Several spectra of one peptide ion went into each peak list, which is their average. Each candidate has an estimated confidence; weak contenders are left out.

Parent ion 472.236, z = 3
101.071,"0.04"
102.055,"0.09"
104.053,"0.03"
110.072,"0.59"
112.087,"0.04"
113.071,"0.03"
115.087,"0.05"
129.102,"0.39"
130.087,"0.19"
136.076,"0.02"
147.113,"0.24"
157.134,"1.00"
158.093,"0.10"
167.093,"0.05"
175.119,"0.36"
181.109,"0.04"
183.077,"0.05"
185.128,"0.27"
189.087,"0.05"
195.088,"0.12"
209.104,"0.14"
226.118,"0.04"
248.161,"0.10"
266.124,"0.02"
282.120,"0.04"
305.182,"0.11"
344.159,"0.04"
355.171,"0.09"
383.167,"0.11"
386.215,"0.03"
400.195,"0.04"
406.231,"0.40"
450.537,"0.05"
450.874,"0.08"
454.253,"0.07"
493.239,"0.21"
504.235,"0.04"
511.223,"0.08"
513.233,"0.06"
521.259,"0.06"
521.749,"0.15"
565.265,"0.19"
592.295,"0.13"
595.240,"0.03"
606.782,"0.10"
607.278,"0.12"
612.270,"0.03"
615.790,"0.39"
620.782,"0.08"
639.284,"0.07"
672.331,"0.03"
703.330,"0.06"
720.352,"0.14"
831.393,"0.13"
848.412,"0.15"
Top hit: ALTSGHQQADTGTK
Confidence in the match: near certain, 99%
Mods: none | Theoretical neutral mass: 1413.6848 Da | Bond coverage: 13 of 13 | Protein: Iron-sulfur cluster assembly protein SufB (sufB, P77522) | Position in protein: 347-360 | Organism: Escherichia coli
Identified fragments: Q immonium 101.071, H immonium 110.072, y1-H2O 129.102, y1-NH3 130.087, y1 147.113, a2 157.134, int. GH-CO 167.093, b2 185.128, int. TS 189.087, int. GH 195.088, y2 248.161, int. HQ 266.124, int. SGH 282.120, y3 305.182, int. TSGH 383.167, y4 406.231, y9++ 493.239, y5-NH3 504.235, y10-NH3++ 513.233, y5 521.259, y10++ 521.749, y11++ 565.265, y6 592.295, y12-H2O++ 606.782, y12-NH3++ 607.278, y12++ 615.790, y13++ 672.331, y7-NH3 703.330, y7 720.352, y8-NH3 831.393, y8 848.412

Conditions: The sample derives from Escherichia coli. Dissociation method: HCD.